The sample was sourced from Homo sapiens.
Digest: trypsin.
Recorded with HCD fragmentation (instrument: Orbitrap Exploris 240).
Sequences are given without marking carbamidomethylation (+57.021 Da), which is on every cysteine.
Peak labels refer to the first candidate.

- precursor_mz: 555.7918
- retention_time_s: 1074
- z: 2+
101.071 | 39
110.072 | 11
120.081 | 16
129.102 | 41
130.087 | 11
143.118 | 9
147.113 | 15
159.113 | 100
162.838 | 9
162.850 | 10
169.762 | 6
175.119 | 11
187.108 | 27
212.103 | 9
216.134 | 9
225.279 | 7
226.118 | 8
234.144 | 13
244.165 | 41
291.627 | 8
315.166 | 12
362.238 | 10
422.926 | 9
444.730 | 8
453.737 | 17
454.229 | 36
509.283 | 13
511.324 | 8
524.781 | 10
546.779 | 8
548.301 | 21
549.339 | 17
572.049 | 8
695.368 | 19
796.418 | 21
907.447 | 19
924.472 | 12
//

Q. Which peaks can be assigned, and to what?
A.
147.11  y1 +K
234.14  y2 +S
362.24  y3 +K
548.30  y5 +AD
695.37  y6 +F
796.42  y7 +T
924.47  y8 +Q
187.11  b2 +SV
315.17  b3 +Q
129.10  y1-H2O
130.09  y1-NH3
216.13  y2-H2O
907.45  y8-NH3
453.74  y8-H2O²⁺
454.23  y8-NH3²⁺
159.11  a2
101.07  imm(Q)
120.08  imm(F)

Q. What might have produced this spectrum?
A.
1. SVQTFADKSK (prob. 0.99)